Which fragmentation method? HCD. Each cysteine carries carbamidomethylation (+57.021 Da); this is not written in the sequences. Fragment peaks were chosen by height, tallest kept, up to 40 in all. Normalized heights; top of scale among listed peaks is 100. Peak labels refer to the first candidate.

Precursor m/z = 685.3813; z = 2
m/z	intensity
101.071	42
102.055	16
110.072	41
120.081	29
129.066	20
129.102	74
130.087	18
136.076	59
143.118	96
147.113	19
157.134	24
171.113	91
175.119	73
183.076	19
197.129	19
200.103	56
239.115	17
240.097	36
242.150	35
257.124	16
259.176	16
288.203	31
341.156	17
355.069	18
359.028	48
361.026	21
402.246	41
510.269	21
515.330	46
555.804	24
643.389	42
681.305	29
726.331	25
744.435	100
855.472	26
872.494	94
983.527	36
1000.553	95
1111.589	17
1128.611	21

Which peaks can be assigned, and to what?
175.119: y1+; 288.203: y2+; 402.246: y3+; 515.330: y4+; 643.389: y5+; 744.435: y6+; 872.494: y7+; 1000.553: y8+; 1128.611: y9+; 171.113: b2+; 242.150: b3+; 855.472: y7-NH3+; 983.527: y8-NH3+; 1111.589: y9-NH3+; 555.804: y9-H2O++; 143.118: a2+; 200.103: internal AQ; 257.124: internal QQ; 101.071: immonium Q

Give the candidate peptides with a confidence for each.
GLAQQQTQLNLR - high, 99%

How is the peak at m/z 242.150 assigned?
m/z 242.150 represents b3+, namely the first 3 residues (GLA), charge 1+.